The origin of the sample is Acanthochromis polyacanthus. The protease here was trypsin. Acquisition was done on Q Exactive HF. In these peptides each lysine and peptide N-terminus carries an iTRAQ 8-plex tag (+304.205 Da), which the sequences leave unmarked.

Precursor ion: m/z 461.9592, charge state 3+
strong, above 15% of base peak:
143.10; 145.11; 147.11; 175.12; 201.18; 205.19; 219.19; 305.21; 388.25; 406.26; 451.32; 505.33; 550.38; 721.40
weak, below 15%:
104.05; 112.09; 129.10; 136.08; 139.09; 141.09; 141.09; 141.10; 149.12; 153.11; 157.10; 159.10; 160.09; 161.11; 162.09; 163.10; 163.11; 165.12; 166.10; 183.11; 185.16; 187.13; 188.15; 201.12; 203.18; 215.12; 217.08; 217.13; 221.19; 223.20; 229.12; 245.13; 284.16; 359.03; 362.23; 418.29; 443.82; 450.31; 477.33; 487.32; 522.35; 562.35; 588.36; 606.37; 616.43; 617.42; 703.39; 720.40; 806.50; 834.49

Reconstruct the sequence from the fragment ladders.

The precursor appears at m/z 461.9592 with charge 3+; its neutral mass is 1382.856 Da.

b-ion series, N-terminus onward, starting at 1.007 (a proton):
b1 406.26: +405.25 = T with the terminal +304.21
b2 505.33: +99.07 = V
b3 606.37: +101.04 = T
b4 721.40: +115.03 = D
b5 834.49: +113.09 = L/I
Last b -> MH+ - H2O (whole peptide): 531.36 = maybe K(+304.21) + V; order not shown

Result: TVTDL[531.36], incomplete where a mass is shown. Any L could be I.

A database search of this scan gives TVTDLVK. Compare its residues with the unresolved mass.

- VK[+304.2054]: calculated 531.369, observed 531.36
Whole peptide: calculated 1382.859 Da, measured 1382.856.

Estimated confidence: 0.99
Fragment ions:
| m/z | ion |
|---|---|
| 305.21 | whole tag |
| 406.26 | b1 |
| 451.32 | y1 |
| 477.33 | a2 |
| 487.32 | b2-H2O |
| 505.33 | b2 |
| 550.38 | y2 |
| 588.36 | b3-H2O |
| 606.37 | b3 |
| 703.39 | b4-H2O |
| 721.40 | b4 |
| 834.49 | b5 |